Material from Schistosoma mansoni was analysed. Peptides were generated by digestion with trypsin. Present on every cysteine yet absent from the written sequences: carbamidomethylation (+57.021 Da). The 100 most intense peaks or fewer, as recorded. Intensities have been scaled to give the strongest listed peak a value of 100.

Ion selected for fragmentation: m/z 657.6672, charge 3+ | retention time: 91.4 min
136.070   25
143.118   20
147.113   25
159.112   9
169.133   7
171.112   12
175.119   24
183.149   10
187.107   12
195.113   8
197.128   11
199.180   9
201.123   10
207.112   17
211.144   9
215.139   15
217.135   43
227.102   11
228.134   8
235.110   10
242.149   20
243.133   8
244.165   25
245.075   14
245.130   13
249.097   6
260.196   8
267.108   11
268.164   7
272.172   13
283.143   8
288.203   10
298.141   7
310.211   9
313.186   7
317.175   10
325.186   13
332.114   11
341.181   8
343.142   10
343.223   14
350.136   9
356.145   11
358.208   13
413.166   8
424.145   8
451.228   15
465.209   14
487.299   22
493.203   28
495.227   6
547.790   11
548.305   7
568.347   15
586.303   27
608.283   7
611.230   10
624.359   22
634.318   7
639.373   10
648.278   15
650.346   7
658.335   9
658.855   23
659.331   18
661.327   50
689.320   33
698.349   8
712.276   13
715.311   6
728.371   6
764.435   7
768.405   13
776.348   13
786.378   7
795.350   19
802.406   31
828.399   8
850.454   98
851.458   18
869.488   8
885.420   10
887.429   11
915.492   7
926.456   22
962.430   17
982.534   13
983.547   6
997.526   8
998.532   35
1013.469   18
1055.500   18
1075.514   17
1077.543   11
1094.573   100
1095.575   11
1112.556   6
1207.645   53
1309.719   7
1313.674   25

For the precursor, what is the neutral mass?
The neutral mass is 1969.980 Da, from (m/z − 1.00728) × 3.

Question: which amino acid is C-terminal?
R, that is, arginine.

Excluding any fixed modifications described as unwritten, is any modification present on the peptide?
Nope.

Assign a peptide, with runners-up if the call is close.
{"FSDEVSVIPFPEHPSKR": 0.99}

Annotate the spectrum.
y1 (175.119) | a2 (207.112) | b2 (235.110) | internal VIP (310.211) | internal PSK (313.186) | b3 (350.136) | y4 (487.299) | y9^2 (547.790) | internal PFPEH (608.283) | y5 (624.359) | y7 (850.454) | y7 M+1 (851.458) | y8 (997.526) | y9-17 (1077.543) | y9 (1094.573) | y9 M+1 (1095.575) | y10 (1207.645)
Likely interfering peptide: ANATHYGLGAGVFTSDM(ox)DK (3+), giving y1 (147.113) | y5 (611.230) | b8 (828.399) | b9 (885.420) | b12 (1112.556)